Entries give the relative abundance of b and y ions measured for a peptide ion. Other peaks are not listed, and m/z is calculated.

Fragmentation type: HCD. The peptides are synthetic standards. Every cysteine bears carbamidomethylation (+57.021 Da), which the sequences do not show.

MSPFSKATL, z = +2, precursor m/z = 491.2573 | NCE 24
    (382.221) 100 y7^2+
    (763.435) 18 y7
    (219.080) 11 b2
    (425.737) 6 y8^2+
    (850.467) 4 y8
    (519.314) 3 y5
    (666.382) 3 y6
    (132.102) 1 y1

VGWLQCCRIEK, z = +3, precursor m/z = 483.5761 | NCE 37
    (865.402) 100 y6
    (993.460) 81 y7
    (1106.545) 46 y8
    (553.776) 33 y8^2+
    (705.371) 28 y5
    (147.113) 25 y1
    (157.097) 21 b2
    (497.234) 17 y7^2+
    (276.155) 12 y2
    (545.341) 10 y4
    (675.326) 9 y10^2+
    (433.205) 8 y6^2+
    (343.176) 7 b3
    (646.816) 6 y9^2+
    (389.239) 3 y3
    (456.261) 3 b4
    (273.174) 2 y4^2+

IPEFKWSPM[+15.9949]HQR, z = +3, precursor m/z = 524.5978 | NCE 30
    (729.851) 100 y11^2+
    (616.803) 58 y9^2+
    (681.325) 39 y10^2+
    (684.325) 29 y5
    (957.436) 26 y7
    (771.357) 24 y6
    (342.666) 21 y5^2+
    (440.236) 16 y3
    (543.269) 16 y8^2+
    (175.119) 8 y1
    (211.144) 8 b2
    (303.178) 8 y2
    (386.182) 5 y6^2+
    (479.222) 5 y7^2+
    (587.272) 5 y4
    (1085.531) 3 y8

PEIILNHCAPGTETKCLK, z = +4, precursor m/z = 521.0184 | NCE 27
    (517.271) 100 y9^2+
    (618.990) 71 y16^3+
    (227.103) 44 b2
    (325.189) 33 y5^2+
    (581.296) 30 y15^3+
    (662.005) 27 y17^3+
    (552.790) 22 y10^2+
    (632.805) 22 y11^2+
    (340.187) 16 b3
    (467.892) 16 y12^3+
    (543.601) 16 y14^3+
    (649.370) 16 y5
    (814.898) 14 y14^2+
    (524.766) 13 b9^2+
    (409.232) 11 b7^2+
    (489.247) 11 b8^2+
    (420.228) 10 y3
    (680.398) 10 b6
    (701.334) 10 y12^2+
    (147.113) 8 y1
    (453.271) 8 b4
    (505.906) 8 y13^3+
    (548.323) 8 y4
    (601.803) 8 b11^2+
    (871.440) 8 y15^2+
    (1033.535) 8 y9
    (758.356) 6 y13^2+
    (778.413) 6 y6
    (566.355) 5 b5
    (652.327) 5 b12^2+
    (716.848) 5 b13^2+
    (1048.524) 5 b9
    (440.234) 3 y7^2+
    (645.654) 3 b17^3+
    (936.482) 3 y8
    (389.710) 2 y6^2+
    (607.959) 2 b16^3+

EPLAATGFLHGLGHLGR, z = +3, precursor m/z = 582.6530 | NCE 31
    (668.368) 100 y13^2+
    (632.849) 90 y12^2+
    (703.886) 65 y14^2+
    (709.410) 53 y7
    (582.325) 47 y11^2+
    (423.738) 45 y8^2+
    (846.469) 28 y8
    (760.428) 22 y15^2+
    (539.305) 21 y5
    (480.280) 15 y9^2+
    (232.140) 10 y2
    (553.815) 10 y10^2+
    (652.389) 9 y6
    (345.224) 7 y3
    (959.553) 7 y9
    (482.283) 6 y4
    (175.119) 5 y1
    (227.103) 4 b2
    (355.209) 3 y7^2+
    (340.187) 2 b3
    (411.224) 2 b4
    (1163.643) 2 y11
    (1106.622) 1 y10

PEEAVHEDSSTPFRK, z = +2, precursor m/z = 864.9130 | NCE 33
    (427.182) 100 b4
    (1203.575) 99 y10
    (1066.516) 57 y9
    (356.145) 52 b3
    (227.103) 44 b2
    (822.447) 41 y7
    (937.474) 41 y8
    (526.251) 33 b5
    (602.291) 29 y10^2+
    (792.352) 28 b7
    (547.335) 27 y4
    (663.310) 26 b6
    (1302.644) 21 y11
    (751.865) 20 y13^2+
    (907.379) 15 b8
    (687.344) 12 y12^2+
    (1373.681) 10 y12
    (648.383) 9 y5
    (791.860) 9 b14^2+
    (651.826) 6 y11^2+
    (816.387) 6 y14^2+
    (1182.491) 5 b11
    (735.415) 4 y6

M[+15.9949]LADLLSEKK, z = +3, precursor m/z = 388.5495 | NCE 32
    (491.282) 100 y4
    (275.208) 40 y2
    (447.191) 31 b4
    (604.366) 22 y5
    (261.127) 15 b2
    (246.145) 12 y4^2+
    (147.113) 11 y1
    (404.250) 8 y3
    (332.164) 7 b3
    (717.451) 6 y6
    (302.687) 5 y5^2+
    (452.261) 5 y8^2+
    (560.275) 5 b5
    (832.477) 5 y7
    (359.229) 4 y6^2+
    (416.742) 4 y7^2+
    (903.515) 2 y8
    (138.108) 1 y2^2+

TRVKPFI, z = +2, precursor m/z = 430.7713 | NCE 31
    (485.319) 100 b4
    (291.690) 50 b5^2+
    (365.224) 48 b6^2+
    (729.441) 20 b6
    (376.223) 19 y3
    (132.102) 17 y1
    (258.156) 17 b2
    (279.170) 12 y2
    (357.224) 9 b3
    (582.372) 4 b5
    (243.163) 3 b4^2+
    (380.247) 2 y6^2+
    (504.318) 2 y4
    (603.386) 2 y5